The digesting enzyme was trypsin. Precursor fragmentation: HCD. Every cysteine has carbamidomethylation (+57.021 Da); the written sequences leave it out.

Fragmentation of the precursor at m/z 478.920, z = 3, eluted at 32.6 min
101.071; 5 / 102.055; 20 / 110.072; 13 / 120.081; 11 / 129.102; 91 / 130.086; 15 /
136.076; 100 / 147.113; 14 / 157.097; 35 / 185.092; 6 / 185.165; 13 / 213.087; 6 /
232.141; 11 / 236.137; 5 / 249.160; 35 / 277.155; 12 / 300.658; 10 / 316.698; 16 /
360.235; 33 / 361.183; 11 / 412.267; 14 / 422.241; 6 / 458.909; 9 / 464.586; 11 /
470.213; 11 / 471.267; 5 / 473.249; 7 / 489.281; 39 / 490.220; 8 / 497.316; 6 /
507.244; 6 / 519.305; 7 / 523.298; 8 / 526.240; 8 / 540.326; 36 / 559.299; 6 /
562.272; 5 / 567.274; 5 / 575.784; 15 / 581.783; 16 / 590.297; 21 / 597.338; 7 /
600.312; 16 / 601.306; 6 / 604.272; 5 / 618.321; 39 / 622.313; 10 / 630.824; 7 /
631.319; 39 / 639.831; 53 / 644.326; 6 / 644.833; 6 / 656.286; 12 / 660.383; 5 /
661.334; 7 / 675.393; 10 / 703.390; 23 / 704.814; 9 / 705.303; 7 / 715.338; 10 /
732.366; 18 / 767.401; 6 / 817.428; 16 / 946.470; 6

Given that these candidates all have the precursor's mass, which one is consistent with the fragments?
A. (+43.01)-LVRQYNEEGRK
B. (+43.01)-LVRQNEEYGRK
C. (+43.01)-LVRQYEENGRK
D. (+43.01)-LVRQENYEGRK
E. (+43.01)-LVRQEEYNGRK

Candidate A.

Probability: 99%
Ions assigned: y1 +K at 147.113, y3 +GR at 360.235, y4 +E at 489.281, y5 +E at 618.321, y6 +N at 732.366, y9^2 +RQY at 590.297, y10^2 +V at 639.831, b1 +(+43.01)-L at 157.097, b3 +VR at 412.267, b4 +Q at 540.326, b5 +Y at 703.390, b6 +N at 817.428, b7 +E at 946.470, y1-NH3 at 130.086, y4-H2O at 471.267, y4-H2O^2 at 236.137, y5-H2O at 600.312, y5-H2O^2 at 300.658, y6-NH3 at 715.338, y9-NH3^2 at 581.783, y10-H2O^2 at 630.824, y10-NH3^2 at 631.319, b4-NH3 at 523.298, a1 at 129.102, a5 at 675.393, prec-NH3^3 at 473.249, int. RQYN at 562.272, imm. Q at 101.071, imm. E at 102.055, imm. Y at 136.076